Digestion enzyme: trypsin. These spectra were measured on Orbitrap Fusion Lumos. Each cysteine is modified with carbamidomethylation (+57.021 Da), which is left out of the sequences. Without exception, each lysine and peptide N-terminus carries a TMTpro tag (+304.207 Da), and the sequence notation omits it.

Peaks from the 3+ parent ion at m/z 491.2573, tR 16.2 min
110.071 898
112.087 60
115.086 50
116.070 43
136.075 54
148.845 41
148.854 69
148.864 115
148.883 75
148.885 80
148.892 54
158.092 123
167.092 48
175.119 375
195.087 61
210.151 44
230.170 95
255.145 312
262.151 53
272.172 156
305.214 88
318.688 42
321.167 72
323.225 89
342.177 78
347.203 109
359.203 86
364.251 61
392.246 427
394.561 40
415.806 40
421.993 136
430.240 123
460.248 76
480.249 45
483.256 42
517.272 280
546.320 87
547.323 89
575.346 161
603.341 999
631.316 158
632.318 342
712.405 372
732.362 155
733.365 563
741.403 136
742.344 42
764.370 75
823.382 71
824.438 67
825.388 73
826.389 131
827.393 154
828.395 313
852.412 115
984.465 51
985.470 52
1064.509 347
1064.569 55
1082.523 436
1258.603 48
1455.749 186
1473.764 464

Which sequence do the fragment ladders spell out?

A neutral mass of 1470.750 Da follows from the precursor at m/z 491.2573 with charge 3+.

y series read C-terminus first; origin at water plus a proton (19.018):
y1 175.119: +156.101 = R
y2 272.172: +97.053 = P
y3 359.203: +87.031 = S
y4 430.240: +71.037 = A
y5 517.272: +87.032 = S
y6 631.316: +114.044 = N
y7 732.362: +101.046 = T
Subtract the last y ion from the whole peptide (MH+): 739.40 = residues left unassigned

Series: b; read from: N-terminus; start: a proton (1.007):
b1 392.246: +391.239 = S with the terminal +304.21
b3 546.320: +154.074 = a gap that could be G + P
b4 603.341: +57.021 = G

Across the two ladders, b 603.341 to the complement of y 732.362: 137.06 = H

These steps get as far as S<gap 154.074>GHTNSASPR, leaving the gaps open.

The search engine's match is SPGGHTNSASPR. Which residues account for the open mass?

The gap of 154.074 is PG, calculated 154.074.
Calculated mass 1470.750 Da; observed 1470.750 Da.

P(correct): 99%
Fragment matches:
110.071	Imm-H
112.087	Imm-R-NH3
158.092	y1-NH3+
167.092	internal GH-CO
175.119	y1+
195.087	internal GH
255.145	y2-NH3+
272.172	y2+
305.214	cleaved tag
342.177	y3-NH3+
359.203	y3+
364.251	a1+
392.246	b1+
430.240	y4+
517.272	y5+
546.320	b3+
575.346	a4+
603.341	b4+
631.316	y6+
732.362	y7+